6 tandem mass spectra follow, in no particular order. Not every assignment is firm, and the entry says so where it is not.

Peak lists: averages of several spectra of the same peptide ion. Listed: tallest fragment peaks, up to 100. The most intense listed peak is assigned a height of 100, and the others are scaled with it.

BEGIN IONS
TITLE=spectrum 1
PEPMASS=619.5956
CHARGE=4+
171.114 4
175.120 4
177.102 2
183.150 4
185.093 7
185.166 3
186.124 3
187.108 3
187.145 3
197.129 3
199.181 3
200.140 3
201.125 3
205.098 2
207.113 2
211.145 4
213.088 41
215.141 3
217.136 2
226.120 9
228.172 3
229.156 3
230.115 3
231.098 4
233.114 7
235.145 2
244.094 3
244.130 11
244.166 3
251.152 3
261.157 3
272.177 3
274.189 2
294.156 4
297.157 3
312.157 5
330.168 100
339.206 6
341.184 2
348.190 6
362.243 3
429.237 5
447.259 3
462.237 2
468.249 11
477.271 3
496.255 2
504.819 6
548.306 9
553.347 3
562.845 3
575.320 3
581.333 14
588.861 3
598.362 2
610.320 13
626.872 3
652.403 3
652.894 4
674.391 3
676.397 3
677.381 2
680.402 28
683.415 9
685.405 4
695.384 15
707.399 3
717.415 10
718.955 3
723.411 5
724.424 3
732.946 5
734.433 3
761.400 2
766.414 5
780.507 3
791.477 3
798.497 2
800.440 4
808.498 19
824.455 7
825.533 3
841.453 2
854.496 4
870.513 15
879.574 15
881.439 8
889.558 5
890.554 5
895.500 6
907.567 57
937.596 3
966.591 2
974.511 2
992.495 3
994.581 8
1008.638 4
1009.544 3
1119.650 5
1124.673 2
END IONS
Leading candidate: KRLPTIIDAPAQEFATIYVSGGK
Estimated probability: 99%
Mods: none
Calculated monoisotopic mass: 2474.3533 Da
Source protein: Cys-tRNA(Pro)/Cys-tRNA(Cys) deacylase YbaK (ybaK, P0AAR3)
Matched peaks: 261.157 -> y3, 348.190 -> y4, 447.259 -> y5, 610.320 -> y6, 723.411 -> y7, 824.455 -> y8, 895.500 -> y9, 937.596 -> b8, 1008.638 -> b9, 504.819 -> b9++, 553.347 -> b10++, 588.861 -> b11++, 652.894 -> b12++, 717.415 -> b13++, 186.124 -> y2-H2O, 187.108 -> y2-NH3, 244.130 -> y3-NH3, 297.157 -> y6-NH3++, 761.400 -> y15-NH3++, 477.271 -> int. TIYV, 724.424 -> y7 M+1

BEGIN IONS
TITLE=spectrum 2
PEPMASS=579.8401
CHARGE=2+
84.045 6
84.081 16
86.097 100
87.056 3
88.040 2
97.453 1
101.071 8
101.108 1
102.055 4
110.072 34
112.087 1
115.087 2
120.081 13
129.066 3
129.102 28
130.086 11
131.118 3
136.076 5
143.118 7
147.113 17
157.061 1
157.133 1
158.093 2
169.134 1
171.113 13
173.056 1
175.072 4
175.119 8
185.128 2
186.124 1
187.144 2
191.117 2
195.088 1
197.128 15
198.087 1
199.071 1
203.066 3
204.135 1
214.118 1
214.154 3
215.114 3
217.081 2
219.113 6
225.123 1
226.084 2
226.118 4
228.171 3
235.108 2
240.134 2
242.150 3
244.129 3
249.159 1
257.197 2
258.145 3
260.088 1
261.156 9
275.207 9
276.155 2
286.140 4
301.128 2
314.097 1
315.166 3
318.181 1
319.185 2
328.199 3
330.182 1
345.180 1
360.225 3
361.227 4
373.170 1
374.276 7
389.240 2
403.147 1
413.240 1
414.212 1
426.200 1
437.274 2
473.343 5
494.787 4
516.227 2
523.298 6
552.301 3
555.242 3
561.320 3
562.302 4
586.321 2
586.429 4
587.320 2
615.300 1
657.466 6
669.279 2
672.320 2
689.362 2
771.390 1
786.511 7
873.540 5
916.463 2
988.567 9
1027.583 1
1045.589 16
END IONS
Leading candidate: LGN(deam)SEALVVKK
Estimated probability: 99%
Mods: deamidation on N3
Calculated monoisotopic mass: 1157.6656 Da
Source protein: Taurine-binding periplasmic protein (tauA, Q47537)
Matched peaks: 147.113 -> y1, 275.207 -> y2, 374.276 -> y3, 473.343 -> y4, 586.429 -> y5, 657.466 -> y6, 786.511 -> y7, 873.540 -> y8, 437.274 -> y8++, 988.567 -> y9, 494.787 -> y9++, 1045.589 -> y10, 523.298 -> y10++, 171.113 -> b2, 286.140 -> b3, 373.170 -> b4, 129.102 -> y1-H2O, 130.086 -> y1-NH3, 257.197 -> y2-H2O, 1027.583 -> y10-H2O, 555.242 -> b6-H2O, 143.118 -> a2, 258.145 -> a3, 345.180 -> a4, 157.133 -> int. AL-CO, 173.056 -> int. GN(deam), 175.072 -> int. N(deam)S-CO, 185.128 -> int. AL, 199.071 -> int. SE-H2O, 203.066 -> int. N(deam)S, 217.081 -> int. SE, 228.171 -> int. VK, 260.088 -> int. GN(deam)S, 403.147 -> int. N(deam)SEA, 413.240 -> int. EALV, 84.045 -> Imm-E-H2O, 84.081 -> Imm-K-NH3, 86.097 -> Imm-L/I, 101.108 -> Imm-K, 102.055 -> Imm-E

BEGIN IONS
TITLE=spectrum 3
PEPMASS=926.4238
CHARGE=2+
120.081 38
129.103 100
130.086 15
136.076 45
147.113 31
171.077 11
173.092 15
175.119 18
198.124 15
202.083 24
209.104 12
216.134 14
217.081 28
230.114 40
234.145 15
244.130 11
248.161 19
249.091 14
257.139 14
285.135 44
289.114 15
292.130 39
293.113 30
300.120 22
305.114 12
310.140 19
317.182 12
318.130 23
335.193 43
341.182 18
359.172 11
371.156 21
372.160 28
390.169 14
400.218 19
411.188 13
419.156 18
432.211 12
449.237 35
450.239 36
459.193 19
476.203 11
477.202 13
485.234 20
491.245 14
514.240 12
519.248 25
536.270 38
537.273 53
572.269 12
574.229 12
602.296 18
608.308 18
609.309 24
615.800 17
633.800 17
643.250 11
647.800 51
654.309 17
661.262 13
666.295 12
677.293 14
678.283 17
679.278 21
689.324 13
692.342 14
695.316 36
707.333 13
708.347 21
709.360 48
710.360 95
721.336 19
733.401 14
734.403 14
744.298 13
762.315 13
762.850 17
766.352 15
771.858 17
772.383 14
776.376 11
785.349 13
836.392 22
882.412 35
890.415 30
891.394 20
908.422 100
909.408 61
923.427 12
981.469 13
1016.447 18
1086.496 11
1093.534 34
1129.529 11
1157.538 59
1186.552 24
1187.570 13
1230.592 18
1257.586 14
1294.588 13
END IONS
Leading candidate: KSTMM(ox)AGLSYAHFTQY
Estimated probability: 60%
Could also be: KSTM(ox)MAGLSYAHFTQY 40%
The fragments leave the site open.
Source protein: MltA-interacting protein (mipA, P0A908)
Matched peaks (top candidate): 310.140 -> y2, 411.188 -> y3, 695.316 -> y5, 766.352 -> y6, 1016.447 -> y8, 1129.529 -> y9, 1186.552 -> y10, 1257.586 -> y11, 216.134 -> b2, 317.182 -> b3, 666.295 -> b6, 923.427 -> b9, 1086.496 -> b10, 1157.538 -> b11, 1294.588 -> b12, 647.800 -> b12++, 721.336 -> b13++, 771.858 -> b14++, 292.130 -> y2-H2O, 293.113 -> y2-NH3, 678.283 -> y5-NH3, 198.124 -> b2-H2O, 602.296 -> b6-CH4SO, 1093.534 -> b11-CH4SO, 1230.592 -> b12-CH4SO, 762.850 -> b14-H2O++, 372.160 -> int. YAH, 459.193 -> int. SYAH, 514.240 -> int. HFTQ, 120.081 -> Imm-F, 136.076 -> Imm-Y, 1187.570 -> y10 M+1

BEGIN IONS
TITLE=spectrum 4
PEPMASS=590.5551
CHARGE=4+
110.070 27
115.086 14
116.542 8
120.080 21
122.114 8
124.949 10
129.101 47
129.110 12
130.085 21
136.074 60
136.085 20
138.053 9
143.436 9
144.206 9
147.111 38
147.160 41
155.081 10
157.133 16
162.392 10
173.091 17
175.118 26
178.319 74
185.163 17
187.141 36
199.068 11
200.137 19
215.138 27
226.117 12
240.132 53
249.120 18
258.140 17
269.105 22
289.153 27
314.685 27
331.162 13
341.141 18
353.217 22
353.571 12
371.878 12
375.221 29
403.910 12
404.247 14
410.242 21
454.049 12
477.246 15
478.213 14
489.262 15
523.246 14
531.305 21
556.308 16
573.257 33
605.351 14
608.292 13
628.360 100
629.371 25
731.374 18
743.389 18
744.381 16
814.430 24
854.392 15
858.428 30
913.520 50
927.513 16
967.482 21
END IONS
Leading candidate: KIAAGDTSNLGDTSTLADPGVVEK
Estimated probability: 90%
Mods: none
Calculated monoisotopic mass: 2358.1914 Da
Source protein: Acetyl-coenzyme A synthetase (acs, P27550)
Matched peaks: 147.111 -> y1, 375.221 -> y3, 531.305 -> y5, 628.360 -> y6, 314.685 -> y6++, 743.389 -> y7, 814.430 -> y8, 927.513 -> y9, 556.308 -> b6, 744.381 -> b8, 858.428 -> b9, 129.101 -> y1-H2O, 130.085 -> y1-NH3, 258.140 -> y2-H2O, 477.246 -> b10-H2O++, 341.141 -> int. ADPG, 353.217 -> int. PGVV, 629.371 -> y6 M+1

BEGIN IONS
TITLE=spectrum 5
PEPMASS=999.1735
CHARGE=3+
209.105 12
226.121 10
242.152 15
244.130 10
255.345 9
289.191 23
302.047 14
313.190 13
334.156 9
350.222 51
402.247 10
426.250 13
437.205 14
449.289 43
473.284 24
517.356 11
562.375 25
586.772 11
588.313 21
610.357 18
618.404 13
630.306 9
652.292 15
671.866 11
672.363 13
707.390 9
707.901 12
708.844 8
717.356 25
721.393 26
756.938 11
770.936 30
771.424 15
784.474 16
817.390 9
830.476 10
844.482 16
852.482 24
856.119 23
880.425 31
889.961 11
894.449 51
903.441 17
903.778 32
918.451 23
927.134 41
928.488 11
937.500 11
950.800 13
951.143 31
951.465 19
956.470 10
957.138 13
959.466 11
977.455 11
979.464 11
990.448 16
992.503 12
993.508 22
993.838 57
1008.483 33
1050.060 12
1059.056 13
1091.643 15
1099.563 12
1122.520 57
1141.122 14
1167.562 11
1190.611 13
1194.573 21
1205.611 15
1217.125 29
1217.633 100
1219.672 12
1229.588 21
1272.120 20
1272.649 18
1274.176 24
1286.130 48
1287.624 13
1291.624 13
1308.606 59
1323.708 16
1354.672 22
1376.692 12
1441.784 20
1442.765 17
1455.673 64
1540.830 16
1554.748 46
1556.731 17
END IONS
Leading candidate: KKFITPDNVQNGVVFWNQYEDALNR
Estimated probability: 99%
Mods: none
Calculated monoisotopic mass: 2994.4988 Da
Source protein: Membrane-bound lytic murein transglycosylase B (mltB, P41052)
Matched peaks: 402.247 -> y3, 473.284 -> y4, 588.313 -> y5, 717.356 -> y6, 880.425 -> y7, 1008.483 -> y8, 1122.520 -> y9, 1308.606 -> y10, 1455.673 -> y11, 1554.748 -> y12, 956.470 -> y24+++, 517.356 -> b4, 618.404 -> b5, 830.476 -> b7, 671.866 -> b12++, 1441.784 -> b13, 721.393 -> b13++, 1540.830 -> b14, 770.936 -> b14++, 844.482 -> b15++, 937.500 -> b16++, 990.448 -> y8-H2O, 1287.624 -> y22-H2O++, 928.488 -> b16-H2O++, 1050.060 -> b18-NH3++, 993.508 -> precursor-NH3+++, 672.363 -> b12++ M+1, 771.424 -> b14++ M+1, 993.838 -> precursor-NH3+++ M+1, 1442.765 -> b13 M+1

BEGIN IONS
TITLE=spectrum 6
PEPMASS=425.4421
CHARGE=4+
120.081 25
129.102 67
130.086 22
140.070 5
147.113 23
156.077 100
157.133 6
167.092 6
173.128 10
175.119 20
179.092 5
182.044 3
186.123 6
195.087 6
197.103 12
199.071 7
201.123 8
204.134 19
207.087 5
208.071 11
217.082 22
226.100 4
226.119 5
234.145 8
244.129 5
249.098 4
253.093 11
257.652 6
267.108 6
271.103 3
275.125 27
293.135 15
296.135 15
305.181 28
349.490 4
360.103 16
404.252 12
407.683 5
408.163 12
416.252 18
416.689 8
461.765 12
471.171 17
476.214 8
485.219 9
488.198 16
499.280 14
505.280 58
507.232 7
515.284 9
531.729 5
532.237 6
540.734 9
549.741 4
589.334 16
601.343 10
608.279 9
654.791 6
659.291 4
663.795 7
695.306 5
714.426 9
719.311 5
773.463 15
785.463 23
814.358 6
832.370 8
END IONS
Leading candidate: KN(deam)EDIEHSHTVDHH
Estimated probability: 99%
Mods: deamidation on N2
Calculated monoisotopic mass: 1697.7394 Da
Source protein: Multidrug efflux pump subunit AcrB (acrB, P31224)
Matched peaks: 156.077 -> y1, 293.135 -> y2, 408.163 -> y3, 507.232 -> y4, 608.279 -> y5, 832.370 -> y7, 416.689 -> y7++, 485.219 -> y8++, 549.741 -> y9++, 663.795 -> y11++, 244.129 -> b2, 488.198 -> b4, 275.125 -> y2-H2O, 814.358 -> y7-H2O, 407.683 -> y7-H2O++, 476.214 -> y8-H2O++, 540.734 -> y9-H2O++, 654.791 -> y11-H2O++, 719.311 -> y12-H2O++, 226.119 -> b2-H2O, 471.171 -> b4-NH3, 695.306 -> b12-NH3++, 360.103 -> int. N(deam)ED

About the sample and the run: Sample species: Escherichia coli. Fragmented using HCD.